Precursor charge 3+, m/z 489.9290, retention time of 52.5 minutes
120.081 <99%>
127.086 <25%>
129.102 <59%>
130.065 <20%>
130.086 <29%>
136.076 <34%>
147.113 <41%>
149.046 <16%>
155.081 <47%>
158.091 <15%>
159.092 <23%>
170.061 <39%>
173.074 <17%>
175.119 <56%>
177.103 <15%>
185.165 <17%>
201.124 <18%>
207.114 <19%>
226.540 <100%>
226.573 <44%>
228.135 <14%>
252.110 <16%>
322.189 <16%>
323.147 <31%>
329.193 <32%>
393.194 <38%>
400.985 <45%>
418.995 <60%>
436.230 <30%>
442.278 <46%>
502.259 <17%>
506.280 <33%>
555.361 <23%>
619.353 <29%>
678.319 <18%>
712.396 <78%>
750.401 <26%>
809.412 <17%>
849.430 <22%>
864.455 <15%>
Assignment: NHALLNGELLAM[Oxidation]R
Confidence: high, 99%
Mods: oxidation on M12 | Calculated monoisotopic mass: 1466.7664 Da | Explained intensity: 29% | Cleavages seen: 7 of 12 | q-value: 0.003 | Protein match: M42 family peptidase (CBS1_01645, A0ABX5QQC6) | Species: Fervidobacterium changbaicum | Neutral mass: 1466.765 Da | Residues the ladder does not order: N1-H2, L5-E8, A11-M12
Peak labels: 175.119 is y1 +R | 393.194 is y3 +AM[Oxidation] | 506.280 is y4 +L | 619.353 is y5 +L | 252.110 is b2 +NH | 323.147 is b3 +A | 436.230 is b4 +L | 849.430 is b8 | 158.091 is y1-17 | 329.193 is y3-64 | 442.278 is y4-64 | 555.361 is y5-64 | 322.189 is internal-HAL

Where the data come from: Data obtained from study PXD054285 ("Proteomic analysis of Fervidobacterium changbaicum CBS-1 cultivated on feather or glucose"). Sample origin: Fervidobacterium changbaicum. Recorded for this sample: strain: CBS-1; genome: CP026721. The proteins were cleaved with trypsin. What were the spectra measured on? Orbitrap Exploris 480.